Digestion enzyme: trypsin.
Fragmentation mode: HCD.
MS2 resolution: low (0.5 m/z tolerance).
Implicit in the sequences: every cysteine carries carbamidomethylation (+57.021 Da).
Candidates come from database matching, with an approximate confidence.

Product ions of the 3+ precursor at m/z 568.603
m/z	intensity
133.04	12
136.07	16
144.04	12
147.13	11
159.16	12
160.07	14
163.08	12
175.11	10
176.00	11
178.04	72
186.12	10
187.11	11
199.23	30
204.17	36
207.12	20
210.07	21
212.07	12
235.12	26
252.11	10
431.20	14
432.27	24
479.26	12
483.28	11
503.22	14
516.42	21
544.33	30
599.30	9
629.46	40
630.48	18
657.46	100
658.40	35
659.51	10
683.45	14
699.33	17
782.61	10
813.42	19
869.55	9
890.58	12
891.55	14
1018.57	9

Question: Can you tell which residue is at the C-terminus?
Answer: Residue: lysine (K).

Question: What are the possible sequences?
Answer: {"[Gln->pyro-Glu]-QYRLIPHNGYCDGK": 0.99}

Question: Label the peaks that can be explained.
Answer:
mz,ion
147.13,y1
204.17,y2
479.26,y4
699.33,y6
813.42,y7
431.20,b3
544.33,b4
657.46,b5
891.55,b7
503.22,b8^2+
186.12,y2-H2O
187.11,y2-NH3
629.46,a5
136.07,Y immonium
658.40,b5 isotope

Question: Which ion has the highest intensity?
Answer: The peak at m/z 657.46 is the ion b5, which here means the first 5 residues (QYRLI), charge 1+.